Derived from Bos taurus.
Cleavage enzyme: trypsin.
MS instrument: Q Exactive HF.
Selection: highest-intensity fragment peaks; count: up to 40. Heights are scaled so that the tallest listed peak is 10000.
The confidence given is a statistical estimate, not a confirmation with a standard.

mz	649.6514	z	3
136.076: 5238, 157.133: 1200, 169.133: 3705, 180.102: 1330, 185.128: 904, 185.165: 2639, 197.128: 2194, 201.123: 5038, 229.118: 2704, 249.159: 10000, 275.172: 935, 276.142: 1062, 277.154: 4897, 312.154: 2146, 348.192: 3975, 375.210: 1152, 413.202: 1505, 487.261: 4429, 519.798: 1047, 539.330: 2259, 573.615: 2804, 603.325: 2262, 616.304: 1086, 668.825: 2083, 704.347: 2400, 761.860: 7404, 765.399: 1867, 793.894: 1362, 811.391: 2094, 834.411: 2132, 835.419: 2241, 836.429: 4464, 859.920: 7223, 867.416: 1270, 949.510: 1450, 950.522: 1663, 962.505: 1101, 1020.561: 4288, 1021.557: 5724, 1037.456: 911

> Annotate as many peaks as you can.
487.26 → y5
616.30 → y6 +E
834.41 → y8 +AF
962.51 → y9 +K
668.83 → y13^2+
704.35 → y14^2+ +A
761.86 → y15^2+ +D
811.39 → y16^2+ +V
859.92 → y17^2+ +P
573.62 → y17^3+
229.12 → b2 +VE
201.12 → a2
312.15 → int(PVD)
835.42 → y8 isotope

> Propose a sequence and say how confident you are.
VEPVDASGTEKAFEPASGR (prob. 0.99)
Likely also present: YIAIASTTVETK (2+), giving b2 277.15, b3 348.19, y7 765.40, y8 836.43, y10 1020.56